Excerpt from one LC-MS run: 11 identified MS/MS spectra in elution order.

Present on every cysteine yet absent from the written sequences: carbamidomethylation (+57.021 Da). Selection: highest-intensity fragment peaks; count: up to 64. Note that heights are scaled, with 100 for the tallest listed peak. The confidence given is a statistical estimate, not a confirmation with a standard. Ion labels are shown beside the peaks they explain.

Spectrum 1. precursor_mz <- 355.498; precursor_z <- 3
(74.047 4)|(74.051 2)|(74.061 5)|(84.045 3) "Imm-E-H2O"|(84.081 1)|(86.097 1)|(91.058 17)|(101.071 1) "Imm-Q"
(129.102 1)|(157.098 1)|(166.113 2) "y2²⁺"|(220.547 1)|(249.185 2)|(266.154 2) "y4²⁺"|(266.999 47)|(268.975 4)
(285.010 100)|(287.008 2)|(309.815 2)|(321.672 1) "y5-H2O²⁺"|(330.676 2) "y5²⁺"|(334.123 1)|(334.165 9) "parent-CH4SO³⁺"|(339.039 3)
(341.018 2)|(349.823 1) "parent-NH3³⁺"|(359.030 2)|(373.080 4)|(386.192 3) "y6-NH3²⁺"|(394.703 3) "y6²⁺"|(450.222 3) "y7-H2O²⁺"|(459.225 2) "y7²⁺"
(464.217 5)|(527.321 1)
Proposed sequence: M[Oxidation]EQEAERR (confidence 0.90)
Chemical formula: C40H69N15O17S
Cleavages seen: 5 of 7
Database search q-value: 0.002
Protein's organism: Homo sapiens
Stretches of unproven order: A5-E6

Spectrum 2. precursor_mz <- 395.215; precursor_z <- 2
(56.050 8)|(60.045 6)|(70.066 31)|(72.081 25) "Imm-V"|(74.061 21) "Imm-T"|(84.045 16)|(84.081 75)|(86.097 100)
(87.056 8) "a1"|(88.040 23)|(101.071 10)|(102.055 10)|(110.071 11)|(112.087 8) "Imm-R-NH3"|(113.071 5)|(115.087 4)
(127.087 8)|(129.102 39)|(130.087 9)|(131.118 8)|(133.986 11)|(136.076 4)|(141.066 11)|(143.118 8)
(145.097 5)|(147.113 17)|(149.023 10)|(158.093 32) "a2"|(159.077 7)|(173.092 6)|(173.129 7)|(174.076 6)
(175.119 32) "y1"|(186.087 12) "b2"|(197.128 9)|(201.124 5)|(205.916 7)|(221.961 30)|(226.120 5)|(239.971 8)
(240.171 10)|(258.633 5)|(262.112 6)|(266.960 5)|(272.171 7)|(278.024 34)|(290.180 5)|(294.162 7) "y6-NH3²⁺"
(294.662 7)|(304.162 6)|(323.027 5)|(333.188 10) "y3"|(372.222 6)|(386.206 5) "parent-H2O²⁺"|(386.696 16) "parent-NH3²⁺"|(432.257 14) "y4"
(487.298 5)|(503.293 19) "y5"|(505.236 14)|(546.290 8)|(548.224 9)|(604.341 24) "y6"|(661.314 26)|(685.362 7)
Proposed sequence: NATAVTGR (confidence 0.99)
Chemical formula: C31H56N12O12
Cleavages seen: 5 of 7
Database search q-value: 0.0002
Stretches of unproven order: N1-A2, T6-G7

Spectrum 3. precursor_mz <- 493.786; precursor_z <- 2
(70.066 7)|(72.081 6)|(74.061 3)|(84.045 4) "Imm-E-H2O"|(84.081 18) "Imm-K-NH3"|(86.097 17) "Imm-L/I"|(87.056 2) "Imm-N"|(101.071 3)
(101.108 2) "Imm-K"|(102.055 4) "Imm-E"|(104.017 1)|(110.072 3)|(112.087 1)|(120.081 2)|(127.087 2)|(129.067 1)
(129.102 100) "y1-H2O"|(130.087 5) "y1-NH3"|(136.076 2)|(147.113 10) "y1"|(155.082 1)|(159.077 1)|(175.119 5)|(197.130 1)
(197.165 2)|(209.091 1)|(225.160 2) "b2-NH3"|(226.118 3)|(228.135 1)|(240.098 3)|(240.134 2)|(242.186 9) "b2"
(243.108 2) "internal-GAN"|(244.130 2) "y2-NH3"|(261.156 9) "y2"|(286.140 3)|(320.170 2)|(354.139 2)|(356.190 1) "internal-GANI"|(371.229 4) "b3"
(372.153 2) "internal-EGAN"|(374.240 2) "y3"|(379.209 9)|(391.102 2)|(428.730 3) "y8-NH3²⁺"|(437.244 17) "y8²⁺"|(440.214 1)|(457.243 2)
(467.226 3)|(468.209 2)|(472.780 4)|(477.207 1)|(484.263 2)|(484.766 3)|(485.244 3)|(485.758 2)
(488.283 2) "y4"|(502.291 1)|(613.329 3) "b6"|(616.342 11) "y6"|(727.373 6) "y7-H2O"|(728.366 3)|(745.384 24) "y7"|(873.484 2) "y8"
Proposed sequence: LKEGANINK (confidence 0.99)
Chemical formula: C42H75N13O14
Cleavages seen: 7 of 8
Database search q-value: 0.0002
Stretches of unproven order: G4-A5

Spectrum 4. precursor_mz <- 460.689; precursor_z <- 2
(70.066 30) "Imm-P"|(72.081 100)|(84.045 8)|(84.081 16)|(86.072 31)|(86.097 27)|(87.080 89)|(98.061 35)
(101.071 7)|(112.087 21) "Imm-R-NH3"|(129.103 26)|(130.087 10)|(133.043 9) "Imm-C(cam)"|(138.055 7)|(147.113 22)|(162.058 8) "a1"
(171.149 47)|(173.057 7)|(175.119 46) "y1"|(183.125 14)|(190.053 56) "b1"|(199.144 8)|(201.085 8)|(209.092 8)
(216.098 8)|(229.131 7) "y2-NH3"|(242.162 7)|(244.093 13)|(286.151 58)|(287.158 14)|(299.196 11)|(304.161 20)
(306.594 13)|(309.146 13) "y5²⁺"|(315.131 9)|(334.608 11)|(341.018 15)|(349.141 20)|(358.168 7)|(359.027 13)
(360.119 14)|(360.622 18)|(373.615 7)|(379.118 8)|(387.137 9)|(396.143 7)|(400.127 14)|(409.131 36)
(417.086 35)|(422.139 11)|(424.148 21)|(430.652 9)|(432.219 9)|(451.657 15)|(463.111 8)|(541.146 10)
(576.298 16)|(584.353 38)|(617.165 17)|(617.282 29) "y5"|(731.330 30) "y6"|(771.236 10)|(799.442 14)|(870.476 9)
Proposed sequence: [Acetyl]-M[Oxidation]NPNCAR (confidence 0.95)
Chemical formula: C34H57N13O13S2
Cleavages seen: 3 of 6
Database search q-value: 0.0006
Protein's organism: Homo sapiens
Stretches of unproven order: P3-A6

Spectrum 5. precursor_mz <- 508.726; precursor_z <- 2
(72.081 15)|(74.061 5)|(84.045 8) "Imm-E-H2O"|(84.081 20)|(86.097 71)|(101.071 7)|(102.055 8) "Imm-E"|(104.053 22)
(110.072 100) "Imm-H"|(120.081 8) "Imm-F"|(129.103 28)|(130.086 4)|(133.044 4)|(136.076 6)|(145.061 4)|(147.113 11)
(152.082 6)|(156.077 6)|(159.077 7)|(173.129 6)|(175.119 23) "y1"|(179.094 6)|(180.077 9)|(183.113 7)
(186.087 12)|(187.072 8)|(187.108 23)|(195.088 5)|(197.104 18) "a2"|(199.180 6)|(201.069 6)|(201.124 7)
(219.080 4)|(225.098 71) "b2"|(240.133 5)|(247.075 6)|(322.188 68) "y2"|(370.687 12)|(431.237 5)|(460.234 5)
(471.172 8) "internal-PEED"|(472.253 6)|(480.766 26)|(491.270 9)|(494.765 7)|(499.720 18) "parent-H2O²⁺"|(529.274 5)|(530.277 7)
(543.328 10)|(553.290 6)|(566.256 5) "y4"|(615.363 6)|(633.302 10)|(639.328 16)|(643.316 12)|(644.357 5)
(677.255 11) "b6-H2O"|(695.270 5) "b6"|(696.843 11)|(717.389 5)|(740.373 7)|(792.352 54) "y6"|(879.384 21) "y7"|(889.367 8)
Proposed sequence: HSPEEDFR (confidence 0.99)
Chemical formula: C43H61N13O16
Cleavages seen: 5 of 7
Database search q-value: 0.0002
Protein's organism: Homo sapiens
Stretches of unproven order: P3-E4, E5-D6

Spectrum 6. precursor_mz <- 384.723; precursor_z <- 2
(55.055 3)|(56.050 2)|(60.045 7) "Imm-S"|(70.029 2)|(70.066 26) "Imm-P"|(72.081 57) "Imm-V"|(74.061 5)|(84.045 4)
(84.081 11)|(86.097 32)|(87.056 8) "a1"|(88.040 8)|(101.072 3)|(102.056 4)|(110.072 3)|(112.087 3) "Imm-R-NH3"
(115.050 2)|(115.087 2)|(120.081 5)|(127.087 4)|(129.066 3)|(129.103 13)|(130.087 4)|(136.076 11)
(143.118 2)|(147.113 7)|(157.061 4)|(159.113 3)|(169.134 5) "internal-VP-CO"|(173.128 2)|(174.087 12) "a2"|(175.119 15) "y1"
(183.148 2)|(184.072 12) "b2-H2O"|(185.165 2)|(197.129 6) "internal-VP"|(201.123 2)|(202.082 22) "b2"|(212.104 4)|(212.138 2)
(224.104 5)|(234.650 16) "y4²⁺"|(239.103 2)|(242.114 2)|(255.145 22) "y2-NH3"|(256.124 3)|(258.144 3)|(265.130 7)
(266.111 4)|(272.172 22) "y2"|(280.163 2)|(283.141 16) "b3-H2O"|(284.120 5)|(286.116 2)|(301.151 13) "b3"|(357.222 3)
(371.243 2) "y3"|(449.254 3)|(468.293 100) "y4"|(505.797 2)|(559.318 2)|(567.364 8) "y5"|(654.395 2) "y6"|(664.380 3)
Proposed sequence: NSVPVPR (confidence 0.99)
Chemical formula: C33H57N11O10
Cleavages seen: 6 of 6
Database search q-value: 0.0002
Protein's organism: Homo sapiens
Stretches of unproven order: none

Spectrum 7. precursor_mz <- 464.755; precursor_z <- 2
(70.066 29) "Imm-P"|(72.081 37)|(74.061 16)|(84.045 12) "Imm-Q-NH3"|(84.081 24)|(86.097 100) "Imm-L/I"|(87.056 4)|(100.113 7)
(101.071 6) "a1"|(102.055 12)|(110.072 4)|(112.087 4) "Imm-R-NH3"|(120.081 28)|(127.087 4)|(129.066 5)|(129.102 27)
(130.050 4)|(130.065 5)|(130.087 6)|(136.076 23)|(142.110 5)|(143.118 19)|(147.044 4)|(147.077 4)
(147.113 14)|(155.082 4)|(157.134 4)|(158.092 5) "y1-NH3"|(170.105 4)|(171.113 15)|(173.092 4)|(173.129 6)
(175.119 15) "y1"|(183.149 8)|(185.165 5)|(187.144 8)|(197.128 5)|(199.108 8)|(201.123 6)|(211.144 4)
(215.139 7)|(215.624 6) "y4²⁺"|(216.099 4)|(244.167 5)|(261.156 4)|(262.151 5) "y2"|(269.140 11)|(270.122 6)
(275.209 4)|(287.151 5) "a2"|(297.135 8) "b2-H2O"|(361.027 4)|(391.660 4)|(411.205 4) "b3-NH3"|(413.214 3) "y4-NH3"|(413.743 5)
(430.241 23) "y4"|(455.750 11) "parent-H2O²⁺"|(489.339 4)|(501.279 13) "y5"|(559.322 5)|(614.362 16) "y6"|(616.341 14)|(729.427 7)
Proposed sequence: QWLAPASR (confidence 0.99)
Chemical formula: C42H65N13O11
Cleavages seen: 5 of 7
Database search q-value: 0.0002
Protein's organism: Homo sapiens
Stretches of unproven order: Q1-W2, P5-A6

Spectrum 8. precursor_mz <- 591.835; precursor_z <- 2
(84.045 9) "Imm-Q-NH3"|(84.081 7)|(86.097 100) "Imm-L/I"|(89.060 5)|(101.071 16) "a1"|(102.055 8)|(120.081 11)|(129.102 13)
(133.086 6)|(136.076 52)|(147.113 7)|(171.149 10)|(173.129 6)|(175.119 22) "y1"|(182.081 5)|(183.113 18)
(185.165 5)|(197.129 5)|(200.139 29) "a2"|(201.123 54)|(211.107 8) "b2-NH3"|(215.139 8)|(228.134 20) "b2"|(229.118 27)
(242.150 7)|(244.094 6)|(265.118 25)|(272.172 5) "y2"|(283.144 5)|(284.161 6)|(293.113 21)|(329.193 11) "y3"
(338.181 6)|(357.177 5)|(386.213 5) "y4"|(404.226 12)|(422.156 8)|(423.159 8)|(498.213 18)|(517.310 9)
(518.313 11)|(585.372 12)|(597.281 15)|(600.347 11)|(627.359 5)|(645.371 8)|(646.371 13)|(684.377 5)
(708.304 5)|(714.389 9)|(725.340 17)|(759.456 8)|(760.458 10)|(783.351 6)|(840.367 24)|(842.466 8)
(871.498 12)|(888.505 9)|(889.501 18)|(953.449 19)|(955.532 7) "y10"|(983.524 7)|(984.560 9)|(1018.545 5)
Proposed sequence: QVILGNTAGGPR (confidence 0.85)
Chemical formula: C50H87N17O16
Cleavages seen: 5 of 11
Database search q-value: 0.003
Protein's organism: Homo sapiens
Stretches of unproven order: Q1-V2, I3-A8
Another precursor seems to contribute: EVLDQVCYR [z=2] - b2 229.118, y2 338.181, y3 498.213, y4 597.281, y5 725.340, y6 840.367, y7 953.449

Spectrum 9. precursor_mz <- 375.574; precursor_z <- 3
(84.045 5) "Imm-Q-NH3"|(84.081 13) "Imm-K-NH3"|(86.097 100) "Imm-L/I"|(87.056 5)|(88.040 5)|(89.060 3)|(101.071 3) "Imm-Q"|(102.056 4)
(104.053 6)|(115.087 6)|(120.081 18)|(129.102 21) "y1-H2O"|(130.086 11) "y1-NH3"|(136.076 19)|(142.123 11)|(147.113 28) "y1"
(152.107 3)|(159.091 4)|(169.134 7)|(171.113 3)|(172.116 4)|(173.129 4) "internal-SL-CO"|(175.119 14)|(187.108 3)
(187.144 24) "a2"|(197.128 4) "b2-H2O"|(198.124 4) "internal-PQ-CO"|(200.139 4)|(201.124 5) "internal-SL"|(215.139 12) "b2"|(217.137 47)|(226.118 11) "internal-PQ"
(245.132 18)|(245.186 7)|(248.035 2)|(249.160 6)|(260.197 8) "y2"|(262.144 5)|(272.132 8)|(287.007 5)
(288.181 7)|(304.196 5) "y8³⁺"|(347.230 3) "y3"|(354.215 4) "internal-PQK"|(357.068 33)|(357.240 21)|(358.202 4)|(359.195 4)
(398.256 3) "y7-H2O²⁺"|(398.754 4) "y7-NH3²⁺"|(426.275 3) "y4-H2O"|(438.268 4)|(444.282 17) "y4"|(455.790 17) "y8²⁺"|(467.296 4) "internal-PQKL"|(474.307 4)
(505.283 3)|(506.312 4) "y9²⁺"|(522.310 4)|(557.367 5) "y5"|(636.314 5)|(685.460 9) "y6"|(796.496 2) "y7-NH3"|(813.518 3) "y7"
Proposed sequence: ITPQKLPSLK (confidence 0.99)
Chemical formula: C52H93N13O14
Cleavages seen: 9 of 9
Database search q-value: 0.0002
Protein's organism: Homo sapiens
Stretches of unproven order: none

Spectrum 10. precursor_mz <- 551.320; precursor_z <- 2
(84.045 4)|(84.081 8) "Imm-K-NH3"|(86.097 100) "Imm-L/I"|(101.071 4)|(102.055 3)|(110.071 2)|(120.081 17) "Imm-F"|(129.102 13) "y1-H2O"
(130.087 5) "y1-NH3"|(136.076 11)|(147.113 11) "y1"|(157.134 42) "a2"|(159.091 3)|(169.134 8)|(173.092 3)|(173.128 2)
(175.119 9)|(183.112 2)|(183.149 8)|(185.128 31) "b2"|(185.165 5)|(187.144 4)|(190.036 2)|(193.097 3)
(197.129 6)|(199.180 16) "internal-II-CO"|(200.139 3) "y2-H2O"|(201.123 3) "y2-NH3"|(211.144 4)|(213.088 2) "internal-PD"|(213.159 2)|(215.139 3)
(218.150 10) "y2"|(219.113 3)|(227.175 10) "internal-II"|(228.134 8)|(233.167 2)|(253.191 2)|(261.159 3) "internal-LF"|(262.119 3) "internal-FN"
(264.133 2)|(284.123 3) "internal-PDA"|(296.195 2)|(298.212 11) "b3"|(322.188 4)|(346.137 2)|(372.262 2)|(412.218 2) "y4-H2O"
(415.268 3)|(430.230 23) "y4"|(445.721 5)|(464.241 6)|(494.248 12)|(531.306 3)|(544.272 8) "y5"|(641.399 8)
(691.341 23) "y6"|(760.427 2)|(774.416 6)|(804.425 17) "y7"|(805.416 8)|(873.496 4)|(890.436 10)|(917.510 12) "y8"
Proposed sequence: AIILFNPDAK (confidence 0.99)
Chemical formula: C52H84N12O14
Cleavages seen: 7 of 9
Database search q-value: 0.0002
Protein's organism: Homo sapiens
Stretches of unproven order: A1-I2, P7-D8

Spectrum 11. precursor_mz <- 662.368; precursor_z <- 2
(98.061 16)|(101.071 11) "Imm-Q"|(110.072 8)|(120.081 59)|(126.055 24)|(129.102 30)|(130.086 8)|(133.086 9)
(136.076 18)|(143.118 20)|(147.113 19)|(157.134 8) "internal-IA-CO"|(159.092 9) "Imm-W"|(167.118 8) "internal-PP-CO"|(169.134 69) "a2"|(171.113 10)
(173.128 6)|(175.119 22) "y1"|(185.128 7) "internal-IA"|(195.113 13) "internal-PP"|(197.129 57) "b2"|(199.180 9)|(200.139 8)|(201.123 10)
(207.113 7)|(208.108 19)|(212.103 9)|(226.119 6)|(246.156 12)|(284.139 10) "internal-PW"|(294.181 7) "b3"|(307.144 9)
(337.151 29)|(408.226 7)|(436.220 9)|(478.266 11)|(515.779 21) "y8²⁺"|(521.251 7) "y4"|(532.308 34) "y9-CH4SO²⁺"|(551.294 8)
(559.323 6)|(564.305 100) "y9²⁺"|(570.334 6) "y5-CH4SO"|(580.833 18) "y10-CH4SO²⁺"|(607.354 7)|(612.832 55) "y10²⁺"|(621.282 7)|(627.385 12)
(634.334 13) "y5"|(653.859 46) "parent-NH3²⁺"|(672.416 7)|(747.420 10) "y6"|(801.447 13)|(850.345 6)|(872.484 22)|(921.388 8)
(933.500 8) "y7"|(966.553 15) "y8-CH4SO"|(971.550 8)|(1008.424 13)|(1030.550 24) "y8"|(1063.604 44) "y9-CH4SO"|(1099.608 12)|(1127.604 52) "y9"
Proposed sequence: VPPPWLIAM[Oxidation]QR (confidence 0.99)
Chemical formula: C62H98N16O14S
Cleavages seen: 8 of 10
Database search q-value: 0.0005
Protein's organism: Homo sapiens
Stretches of unproven order: A8-Q10

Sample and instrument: The origin of the sample is Homo sapiens. Conditions of this sample: treatment: bait: biotinylated LINC00955 RNA probe. The protease here was trypsin. Spectra were acquired by HCD fragmentation; the instrument was Q Exactive HF.